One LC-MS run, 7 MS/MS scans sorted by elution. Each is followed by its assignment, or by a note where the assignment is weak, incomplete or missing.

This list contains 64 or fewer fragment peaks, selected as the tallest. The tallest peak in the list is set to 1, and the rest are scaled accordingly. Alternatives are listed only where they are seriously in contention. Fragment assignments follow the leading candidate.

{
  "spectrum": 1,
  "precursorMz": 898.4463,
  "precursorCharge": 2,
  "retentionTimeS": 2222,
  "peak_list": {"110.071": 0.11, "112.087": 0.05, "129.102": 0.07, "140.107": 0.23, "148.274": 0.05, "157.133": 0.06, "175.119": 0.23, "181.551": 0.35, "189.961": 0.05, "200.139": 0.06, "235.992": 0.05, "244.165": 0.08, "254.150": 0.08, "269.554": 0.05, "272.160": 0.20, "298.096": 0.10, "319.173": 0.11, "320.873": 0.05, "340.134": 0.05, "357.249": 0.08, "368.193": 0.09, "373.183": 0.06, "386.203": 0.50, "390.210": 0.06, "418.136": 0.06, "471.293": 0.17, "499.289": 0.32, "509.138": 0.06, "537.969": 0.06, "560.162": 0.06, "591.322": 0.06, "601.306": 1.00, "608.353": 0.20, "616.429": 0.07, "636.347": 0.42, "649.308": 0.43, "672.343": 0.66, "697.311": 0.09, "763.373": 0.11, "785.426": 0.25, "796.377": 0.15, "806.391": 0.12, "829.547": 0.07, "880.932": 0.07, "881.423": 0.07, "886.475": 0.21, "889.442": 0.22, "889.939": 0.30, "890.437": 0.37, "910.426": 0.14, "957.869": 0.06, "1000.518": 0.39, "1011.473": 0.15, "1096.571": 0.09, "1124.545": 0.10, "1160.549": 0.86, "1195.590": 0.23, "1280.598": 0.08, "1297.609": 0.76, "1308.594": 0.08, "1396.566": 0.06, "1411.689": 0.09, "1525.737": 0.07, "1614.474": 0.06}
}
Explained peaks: 175.119 y1 +R; 319.173 y3 +GS; 390.210 y4 +A; 601.306 y6 +PN; 672.343 y7 +A; 785.426 y8 +I; 886.475 y9 +T; 1000.518 y10 +N; 1160.549 y11 +C[Carbamidomethyl]; 1297.609 y12 +H; 649.308 y12^2; 806.391 y15^2 +SNI; 272.160 b2 +K[Propionyl]S; 386.203 b3 +N; 499.289 b4 +I; 636.347 b5 +H; 796.377 b6 +C[Carbamidomethyl]; 910.426 b7 +N; 1011.473 b8 +T; 1124.545 b9 +I; 1195.590 b10 +A; 373.183 y4-17; 254.150 b2-18; 368.193 b3-18; 157.133 a1; 244.165 a2; 471.293 a4; 608.353 a5; 889.442 parent-18^2; 889.939 parent-17^2; 298.096 int(HC[Carbamidomethyl]); 110.071 H immonium; 112.087 R-17 immonium; 890.437 parent-17^2 isotope
Shortlist:
  K[Propionyl]SNIHC[Carbamidomethyl]NTIAPNAGSR	favoured
  [Propionyl]-KSNIHC[Carbamidomethyl]NTIAPNAGSR	outside chance

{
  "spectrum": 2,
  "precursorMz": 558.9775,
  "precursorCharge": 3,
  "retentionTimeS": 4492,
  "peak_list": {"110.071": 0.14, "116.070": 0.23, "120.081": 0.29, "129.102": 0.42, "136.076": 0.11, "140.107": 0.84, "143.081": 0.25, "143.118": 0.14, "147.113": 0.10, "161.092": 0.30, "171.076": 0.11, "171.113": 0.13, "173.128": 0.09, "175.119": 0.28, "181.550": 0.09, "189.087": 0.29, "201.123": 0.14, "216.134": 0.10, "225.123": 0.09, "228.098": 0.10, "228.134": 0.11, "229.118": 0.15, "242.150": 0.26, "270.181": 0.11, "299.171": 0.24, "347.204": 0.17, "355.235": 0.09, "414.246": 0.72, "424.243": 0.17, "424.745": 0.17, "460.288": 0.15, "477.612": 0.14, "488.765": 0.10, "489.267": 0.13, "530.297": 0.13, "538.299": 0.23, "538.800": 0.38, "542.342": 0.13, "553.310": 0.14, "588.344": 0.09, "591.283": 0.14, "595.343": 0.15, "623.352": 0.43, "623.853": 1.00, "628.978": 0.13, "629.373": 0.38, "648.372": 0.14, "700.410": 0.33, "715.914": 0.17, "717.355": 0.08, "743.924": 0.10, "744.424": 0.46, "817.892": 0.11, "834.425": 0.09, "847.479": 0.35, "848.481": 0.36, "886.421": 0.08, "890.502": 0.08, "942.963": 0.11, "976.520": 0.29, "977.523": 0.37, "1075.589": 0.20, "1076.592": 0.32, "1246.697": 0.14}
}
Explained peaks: 175.119 y1 +R; 414.246 y4 +PAA; 542.342 y5 +K; 629.373 y6 +S; 700.410 y7 +A; 847.479 y8 +F; 424.243 y8^2; 976.520 y9 +E; 488.765 y9^2; 1075.589 y10 +V; 538.299 y10^2; 623.352 y12^2 +GI; 743.924 y14^2 +GK[Propionyl]; 189.087 b2 +ST; 171.076 b2-18; 228.098 b3-18; 161.092 a2; 270.181 int(GIV); 299.171 int(GK[Propionyl]G); 355.235 int(K[Propionyl]GI); 120.081 F immonium; 424.745 y8^2 isotope; 848.481 y8 isotope
Shortlist:
  STGK[Propionyl]GIVEFASKPAAR	probable
Modifications: propionylation on K4 | Precursor error: +0.4 ppm | Cleavages seen: 10 of 15 | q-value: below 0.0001 | Stretches of unproven order: S1-T2, G3-K4, G5-I6, P13-A15

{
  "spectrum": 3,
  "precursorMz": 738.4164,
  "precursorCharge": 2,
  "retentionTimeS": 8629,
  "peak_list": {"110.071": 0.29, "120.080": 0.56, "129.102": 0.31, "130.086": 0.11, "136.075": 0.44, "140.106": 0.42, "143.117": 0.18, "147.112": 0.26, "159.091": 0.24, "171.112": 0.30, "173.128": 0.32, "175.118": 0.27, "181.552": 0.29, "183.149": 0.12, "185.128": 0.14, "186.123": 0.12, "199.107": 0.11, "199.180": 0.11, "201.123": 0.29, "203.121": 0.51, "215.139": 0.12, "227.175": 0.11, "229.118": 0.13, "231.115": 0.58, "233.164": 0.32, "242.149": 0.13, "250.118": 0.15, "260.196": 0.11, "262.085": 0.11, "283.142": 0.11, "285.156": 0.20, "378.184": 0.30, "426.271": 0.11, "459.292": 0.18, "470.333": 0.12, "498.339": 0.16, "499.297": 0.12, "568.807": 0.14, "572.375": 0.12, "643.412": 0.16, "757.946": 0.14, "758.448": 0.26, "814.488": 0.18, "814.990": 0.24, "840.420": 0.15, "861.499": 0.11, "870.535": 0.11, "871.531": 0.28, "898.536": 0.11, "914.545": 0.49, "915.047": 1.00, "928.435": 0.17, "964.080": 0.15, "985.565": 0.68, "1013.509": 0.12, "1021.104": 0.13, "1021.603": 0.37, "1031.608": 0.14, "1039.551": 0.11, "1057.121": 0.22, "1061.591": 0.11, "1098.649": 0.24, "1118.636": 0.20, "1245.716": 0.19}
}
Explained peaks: 147.112 y1 +K; 260.196 y2 +I; 459.292 y4 +AQ; 572.375 y5 +L; 643.412 y6 +A; 870.535 y8 +NI; 985.565 y9 +N[Deamidated]; 1098.649 y10 +I; 1245.716 y11 +F; 231.115 b2 +MV; 378.184 b3 +F; 129.102 y1-18; 130.086 y1-17; 203.121 a2; 426.271 int(LAQI); 120.080 F immonium
Shortlist:
  MVFIN[Deamidated]NIALAQIK	favoured
  MVFINN[Deamidated]IALAQIK	outside chance

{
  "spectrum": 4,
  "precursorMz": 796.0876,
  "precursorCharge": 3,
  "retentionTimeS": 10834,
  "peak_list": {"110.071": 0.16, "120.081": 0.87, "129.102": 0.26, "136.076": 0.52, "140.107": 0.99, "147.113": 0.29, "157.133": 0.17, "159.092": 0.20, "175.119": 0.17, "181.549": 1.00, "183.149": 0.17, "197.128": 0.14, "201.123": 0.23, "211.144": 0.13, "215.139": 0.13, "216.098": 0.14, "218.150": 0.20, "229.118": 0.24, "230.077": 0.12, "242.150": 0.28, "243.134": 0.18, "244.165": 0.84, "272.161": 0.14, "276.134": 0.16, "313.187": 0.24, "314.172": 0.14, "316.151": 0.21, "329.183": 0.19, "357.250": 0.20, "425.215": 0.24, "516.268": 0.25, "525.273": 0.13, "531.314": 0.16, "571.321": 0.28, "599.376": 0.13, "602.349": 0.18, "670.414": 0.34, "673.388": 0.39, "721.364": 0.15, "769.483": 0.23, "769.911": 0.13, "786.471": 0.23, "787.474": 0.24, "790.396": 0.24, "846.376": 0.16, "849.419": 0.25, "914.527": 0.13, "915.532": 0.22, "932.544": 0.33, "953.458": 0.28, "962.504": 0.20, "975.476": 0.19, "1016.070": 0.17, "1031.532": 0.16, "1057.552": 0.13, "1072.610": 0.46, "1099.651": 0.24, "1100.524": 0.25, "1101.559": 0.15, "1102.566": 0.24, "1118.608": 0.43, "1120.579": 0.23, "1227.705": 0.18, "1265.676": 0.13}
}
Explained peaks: 147.113 y1 +K; 244.165 y2 +P; 357.250 y3 +L; 599.376 y5 +EI; 670.414 y6 +A; 769.483 y7 +V; 932.544 y8 +Y; 1118.608 y10 +GE; 1265.676 y11 +F; 230.077 b2 +ND; 721.364 b6; 849.419 b7 +Q; 425.215 b7^2; 962.504 b8 +L; 525.273 b9^2 +S; 1120.579 b10 +A; 129.102 y1-18; 914.527 y8-18; 1031.532 b9-18; 516.268 b9-18^2; 1102.566 b10-18; 183.149 int(LP-28); 201.123 int(LS); 211.144 int(LP); 215.139 int(EI-28); 242.150 int(QL); 243.134 int(EI); 272.161 int(LSA); 276.134 int(AFG); 313.187 int(K[Propionyl]Q); 314.172 int(AEI); 329.183 int(QLS); 110.071 H immonium; 120.081 F immonium; 136.076 Y immonium; 915.532 y8-18 isotope
Shortlist:
  NDVAHK[Propionyl]QLSAFGEYVAEILPK isolated at M+1	probable
Modifications: propionylation on K6 | Cleavages seen: 14 of 20 | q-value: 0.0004 | Stretches of unproven order: N1-D2, V3-K6, G12-E13, E17-I18

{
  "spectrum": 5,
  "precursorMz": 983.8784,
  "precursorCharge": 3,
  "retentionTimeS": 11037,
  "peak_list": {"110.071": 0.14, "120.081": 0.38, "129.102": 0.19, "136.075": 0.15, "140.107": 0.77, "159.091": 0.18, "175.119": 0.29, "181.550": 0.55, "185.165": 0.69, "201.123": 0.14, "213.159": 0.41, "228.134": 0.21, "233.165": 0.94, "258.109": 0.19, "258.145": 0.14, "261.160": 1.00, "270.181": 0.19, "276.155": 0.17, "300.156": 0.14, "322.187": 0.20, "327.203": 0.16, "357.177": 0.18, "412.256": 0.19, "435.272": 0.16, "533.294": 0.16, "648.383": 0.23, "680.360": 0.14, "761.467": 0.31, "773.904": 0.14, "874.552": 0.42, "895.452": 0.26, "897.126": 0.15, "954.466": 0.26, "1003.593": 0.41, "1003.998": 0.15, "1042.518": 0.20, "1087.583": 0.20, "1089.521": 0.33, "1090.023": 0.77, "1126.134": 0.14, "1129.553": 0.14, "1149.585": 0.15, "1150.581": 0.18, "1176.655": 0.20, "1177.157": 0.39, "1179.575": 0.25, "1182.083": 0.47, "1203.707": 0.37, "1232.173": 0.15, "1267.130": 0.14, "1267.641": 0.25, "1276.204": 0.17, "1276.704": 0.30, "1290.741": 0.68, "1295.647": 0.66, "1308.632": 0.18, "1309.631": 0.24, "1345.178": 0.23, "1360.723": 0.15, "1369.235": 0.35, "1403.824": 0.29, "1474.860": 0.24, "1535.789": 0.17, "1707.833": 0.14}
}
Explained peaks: 175.119 y1 +R; 322.187 y2 +F; 435.272 y3 +L; 648.383 y5 +NV; 761.467 y6 +L; 874.552 y7 +L; 1003.593 y8 +E; 1203.707 y10 +SL; 1290.741 y11 +S; 1403.824 y12 +L; 1474.860 y13 +A; 1126.134 y19^2; 1176.655 y20^2 +T; 1276.204 y22^2 +AQ; 1369.235 y24^2 +GE; 213.159 b2 +VL; 270.181 b3 +G; 773.904 b14^2; 1232.173 y21-17^2; 1360.723 y24-17^2; 185.165 a2; 258.109 int(GEA); 300.156 int(LGE); 327.203 int(LNV); 110.071 H immonium; 120.081 F immonium; 1177.157 y20^2 isotope; 1276.704 y22^2 isotope
Shortlist:
  VLGEAQTK[Propionyl]AQHQQALSSLELLNVLFR	probable
Modifications: propionylation on K8 | Precursor error: +1.7 ppm | Cleavages seen: 16 of 25 | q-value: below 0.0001 | Stretches of unproven order: V1-L2, A5-Q6, K8-Q13, S17-L18, N22-V23

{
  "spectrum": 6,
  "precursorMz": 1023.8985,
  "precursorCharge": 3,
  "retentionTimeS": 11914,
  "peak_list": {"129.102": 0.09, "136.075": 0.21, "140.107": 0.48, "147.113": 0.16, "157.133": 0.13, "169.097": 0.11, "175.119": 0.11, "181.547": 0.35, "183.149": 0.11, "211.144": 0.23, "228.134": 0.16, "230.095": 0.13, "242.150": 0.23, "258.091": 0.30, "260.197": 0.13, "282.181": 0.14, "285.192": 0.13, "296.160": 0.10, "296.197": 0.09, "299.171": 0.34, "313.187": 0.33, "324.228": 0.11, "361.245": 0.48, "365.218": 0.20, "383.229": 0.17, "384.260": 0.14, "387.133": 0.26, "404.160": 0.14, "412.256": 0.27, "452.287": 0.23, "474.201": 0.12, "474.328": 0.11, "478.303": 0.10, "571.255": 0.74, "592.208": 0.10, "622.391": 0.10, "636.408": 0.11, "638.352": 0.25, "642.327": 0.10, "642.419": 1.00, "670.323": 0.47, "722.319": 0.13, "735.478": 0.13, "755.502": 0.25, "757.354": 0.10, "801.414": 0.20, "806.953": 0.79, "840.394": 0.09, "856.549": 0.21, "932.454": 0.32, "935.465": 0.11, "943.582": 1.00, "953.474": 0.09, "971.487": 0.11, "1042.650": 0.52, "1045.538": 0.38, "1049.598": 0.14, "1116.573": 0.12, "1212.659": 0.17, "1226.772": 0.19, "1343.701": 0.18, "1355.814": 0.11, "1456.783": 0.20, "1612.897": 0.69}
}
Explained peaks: 147.113 y1 +K; 260.197 y2 +L; 361.245 y3 +T; 474.328 y4 +I; 642.419 y6 +PA; 755.502 y7 +L; 856.549 y8 +T; 943.582 y9 +S; 1042.650 y10 +V; 1226.772 y11 +K[Propionyl]; 1355.814 y12 +E; 1612.897 y14 +PC[Carbamidomethyl]; 806.953 y14^2; 242.150 b3 +AIG; 313.187 b4 +A; 412.256 b5 +V; 622.391 b7 +PL; 735.478 b8 +I; 1049.598 b11 +QGE; 1212.659 b12 +Y; 1343.701 b13 +M; 1456.783 b14 +I; 129.102 y1-18; 157.133 a2; 285.192 a4; 384.260 a5; 169.097 int(PA); 183.149 int(PL-28); 211.144 int(PL); 228.134 int(GAV); 230.095 int(PC[Carbamidomethyl]-28); 258.091 int(PC[Carbamidomethyl]); 282.181 int(LPA); 299.171 int(IQG); 324.228 int(PLI); 383.229 int(TLPA); 387.133 int(PC[Carbamidomethyl]E); 452.287 int(PLIQ); 474.201 int(C[Carbamidomethyl]EK[Propionyl]); 571.255 int(PC[Carbamidomethyl]EK[Propionyl]); 638.352 int(PLIQGE); 670.323 int(PC[Carbamidomethyl]EK[Propionyl]V); 757.354 int(PC[Carbamidomethyl]EK[Propionyl]VS); 136.075 Y immonium
Shortlist:
  AIGAVPLIQGEYMIPC[Carbamidomethyl]EK[Propionyl]VSTLPAITLK isolated at M+1	probable
Modifications: carbamidomethylation on C16 and propionylation on K18 | Cleavages seen: 20 of 27 | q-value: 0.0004 | Stretches of unproven order: A1-G3, P6-L7, Q9-E11, P15-C16, P23-A24

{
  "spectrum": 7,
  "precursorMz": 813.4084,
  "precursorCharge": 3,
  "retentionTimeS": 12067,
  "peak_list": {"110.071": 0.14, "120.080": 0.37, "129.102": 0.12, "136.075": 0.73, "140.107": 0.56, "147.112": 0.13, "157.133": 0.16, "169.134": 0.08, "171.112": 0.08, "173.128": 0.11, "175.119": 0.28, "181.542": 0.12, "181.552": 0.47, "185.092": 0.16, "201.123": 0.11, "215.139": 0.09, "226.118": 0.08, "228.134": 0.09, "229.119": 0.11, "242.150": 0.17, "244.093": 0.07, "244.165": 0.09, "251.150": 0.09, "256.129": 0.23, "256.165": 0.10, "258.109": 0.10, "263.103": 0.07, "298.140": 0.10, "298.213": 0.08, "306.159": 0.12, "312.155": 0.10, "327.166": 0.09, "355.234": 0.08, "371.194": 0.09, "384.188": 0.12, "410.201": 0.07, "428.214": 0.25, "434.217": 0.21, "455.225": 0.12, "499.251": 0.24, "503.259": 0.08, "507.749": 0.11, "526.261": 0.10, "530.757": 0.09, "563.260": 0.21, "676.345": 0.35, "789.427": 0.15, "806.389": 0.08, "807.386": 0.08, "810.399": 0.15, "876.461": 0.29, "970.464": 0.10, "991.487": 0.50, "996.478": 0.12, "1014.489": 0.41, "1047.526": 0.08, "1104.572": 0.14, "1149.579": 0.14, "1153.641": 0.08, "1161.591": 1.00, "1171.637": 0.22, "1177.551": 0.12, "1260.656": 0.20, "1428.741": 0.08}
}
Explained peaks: 175.119 y1 +R; 306.159 y2 +M; 434.217 y3 +Q; 563.260 y4 +E; 676.345 y5 +L; 789.427 y6 +I; 876.461 y7 +S; 991.487 y8 +D; 1104.572 y9 +I; 1161.591 y10 +G; 1260.656 y11 +V; 244.093 b2 +NE; 428.214 b3 +K[Propionyl]; 499.251 b4 +A; 810.399 b7 +PVD; 1014.489 b9 +FG; 507.749 b9^2; 1177.551 b10 +Y; 410.201 b3-18; 996.478 b9-18; 171.112 int(GI); 173.128 int(SI-28); 201.123 int(SI); 229.119 int(ID); 256.165 int(K[Propionyl]A); 258.109 int(EQ); 263.103 int(DF); 312.155 int(PVD); 371.194 int(LEQ); 120.080 F immonium; 136.075 Y immonium
Shortlist:
  NEK[Propionyl]APVDFGYVGIDSILEQMR isolated at M+1	probable
Modifications: propionylation on K3 | Cleavages seen: 16 of 20 | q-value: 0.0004 | Stretches of unproven order: N1-E2, P5-D7, F8-G9

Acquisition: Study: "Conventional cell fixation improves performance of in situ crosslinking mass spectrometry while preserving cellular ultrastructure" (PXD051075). Species listed for the study: Escherichia coli and Homo sapiens. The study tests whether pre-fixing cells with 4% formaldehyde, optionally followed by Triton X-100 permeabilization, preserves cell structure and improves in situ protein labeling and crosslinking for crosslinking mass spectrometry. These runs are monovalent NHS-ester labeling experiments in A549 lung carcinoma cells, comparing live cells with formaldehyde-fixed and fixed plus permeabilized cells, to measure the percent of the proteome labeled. Sample conditions: strain: A549; material: cells; treatment: 4% formaldehyde fixation; dose: 1 mM labeling reagent; time: 30 min labeling; medium: Ham's F-12K with 10% FBS. Protease for the digest: trypsin. MS/MS on Orbitrap Eclipse, fragmentation by HCD.